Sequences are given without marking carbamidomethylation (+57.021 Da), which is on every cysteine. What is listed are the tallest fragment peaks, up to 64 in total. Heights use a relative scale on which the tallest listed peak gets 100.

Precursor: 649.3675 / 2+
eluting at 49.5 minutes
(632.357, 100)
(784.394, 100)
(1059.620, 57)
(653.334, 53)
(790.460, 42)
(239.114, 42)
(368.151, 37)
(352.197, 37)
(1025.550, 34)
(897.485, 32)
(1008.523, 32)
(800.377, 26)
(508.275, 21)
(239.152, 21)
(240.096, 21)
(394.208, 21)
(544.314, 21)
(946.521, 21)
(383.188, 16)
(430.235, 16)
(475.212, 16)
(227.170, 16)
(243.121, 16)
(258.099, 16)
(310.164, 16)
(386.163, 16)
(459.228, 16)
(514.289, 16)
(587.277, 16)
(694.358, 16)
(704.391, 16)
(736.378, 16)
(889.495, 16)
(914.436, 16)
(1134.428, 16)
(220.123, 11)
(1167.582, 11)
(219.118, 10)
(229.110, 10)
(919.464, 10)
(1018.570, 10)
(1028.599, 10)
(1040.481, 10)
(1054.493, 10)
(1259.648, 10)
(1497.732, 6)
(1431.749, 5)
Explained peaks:
* 790.460 = y7+
* 946.521 = y9+ +GV
* 1059.620 = y10+ +L
* 239.114 = b2+ +TH
* 352.197 = b3+ +L
* 430.235 = y4-NH3+
Peptide call: THLGVPVFNSVK [90%]
Mods: none; Molecular formula: C60H96N16O16; Backbone bonds with an ion: 3 of 11; Protein match: Succinate--CoA ligase [ADP/GDP-forming] subunit alpha, mitochondrial (SUCLG1, A0A060WKH9); Precursor neutral mass: 1296.720 Da; Residues whose order the peaks leave open: T1-H2, G4-V5, P6-K12

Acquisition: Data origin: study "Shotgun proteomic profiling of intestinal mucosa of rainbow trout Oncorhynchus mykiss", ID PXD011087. The material is from Oncorhynchus mykiss. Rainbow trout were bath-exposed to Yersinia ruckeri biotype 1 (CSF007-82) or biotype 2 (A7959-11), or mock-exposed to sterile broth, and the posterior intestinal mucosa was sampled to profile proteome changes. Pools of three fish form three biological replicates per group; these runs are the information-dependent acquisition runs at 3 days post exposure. Recorded for this sample: material: posterior intestinal mucosa; treatment: mock exposure (sterile tryptic soya broth); time: 3 days post exposure; extract: FASP tryptic digest. Protease for the digest: trypsin. MS used: TripleTOF 5600.